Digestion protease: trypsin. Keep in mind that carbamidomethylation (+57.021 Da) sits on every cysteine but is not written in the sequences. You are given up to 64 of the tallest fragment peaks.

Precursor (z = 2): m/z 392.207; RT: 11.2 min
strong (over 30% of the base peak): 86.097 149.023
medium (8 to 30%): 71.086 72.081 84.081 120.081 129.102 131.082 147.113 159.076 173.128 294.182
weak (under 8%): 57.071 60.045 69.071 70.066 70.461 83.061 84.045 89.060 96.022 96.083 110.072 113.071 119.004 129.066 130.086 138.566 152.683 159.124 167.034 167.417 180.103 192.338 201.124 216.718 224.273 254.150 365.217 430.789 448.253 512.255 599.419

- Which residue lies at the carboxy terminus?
  Lysine, K.

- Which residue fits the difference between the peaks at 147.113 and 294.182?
  Gap: 147.069 | Match: phenylalanine (F) | Residue mass: 147.068

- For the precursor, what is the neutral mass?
  782.399 Da, found by subtracting 1.00728 from the m/z and multiplying the difference by 2.

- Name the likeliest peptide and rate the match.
  ASIM[Oxidation]AFK
Probability: 99%

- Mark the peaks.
  147.11,y1 +K
294.18,y2 +F
365.22,y3 +A
512.26,y4 +M[Oxidation]
159.08,b2 +AS
129.10,y1-H2O
130.09,y1-NH3
448.25,y4-CH4SO
254.15,b3-H2O
131.08,a2
60.05,imm. S
84.08,imm. K-NH3
86.10,imm. L/I
120.08,imm. F